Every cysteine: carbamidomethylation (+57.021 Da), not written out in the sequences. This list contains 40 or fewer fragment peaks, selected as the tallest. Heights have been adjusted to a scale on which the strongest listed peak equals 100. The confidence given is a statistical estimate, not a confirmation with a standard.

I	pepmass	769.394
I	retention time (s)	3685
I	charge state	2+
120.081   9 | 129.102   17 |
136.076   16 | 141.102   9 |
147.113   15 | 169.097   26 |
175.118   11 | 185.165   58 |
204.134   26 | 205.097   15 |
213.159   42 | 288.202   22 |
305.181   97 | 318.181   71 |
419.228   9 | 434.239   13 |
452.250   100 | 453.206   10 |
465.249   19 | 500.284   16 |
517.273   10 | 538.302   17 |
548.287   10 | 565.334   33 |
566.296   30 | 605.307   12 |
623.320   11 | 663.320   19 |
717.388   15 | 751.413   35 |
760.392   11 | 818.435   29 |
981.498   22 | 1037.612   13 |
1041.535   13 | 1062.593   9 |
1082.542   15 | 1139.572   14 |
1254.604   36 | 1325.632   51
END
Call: IVAN[+0.9840]GTYTTVNDIR
ID confidence: almost certain
Other possibilities: none
Modifications: deamidation on N4
Molecular formula: C66H108N18O24
Explained intensity: 37%
Backbone bonds with an ion: 10 of 13
Measured neutral mass: 1536.773 Da
Peak assignments:
175.12,y1
288.20,y2
517.27,y4
717.39,y6
818.44,y7
981.50,y8
1082.54,y9
1139.57,y10
1254.60,y11
1325.63,y12
663.32,y12²⁺
213.16,b2
185.17,a2
760.39,precursor-H2O²⁺
136.08,imm Y

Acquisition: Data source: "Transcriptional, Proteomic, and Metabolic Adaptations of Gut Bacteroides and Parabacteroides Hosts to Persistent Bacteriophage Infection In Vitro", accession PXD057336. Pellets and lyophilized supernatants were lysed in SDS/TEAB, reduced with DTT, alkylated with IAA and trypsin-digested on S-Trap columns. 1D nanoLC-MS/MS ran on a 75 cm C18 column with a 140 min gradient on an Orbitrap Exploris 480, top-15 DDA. The sample was digested using trypsin. The fragmentation method was HCD, and the measurements were made on Orbitrap Exploris 480.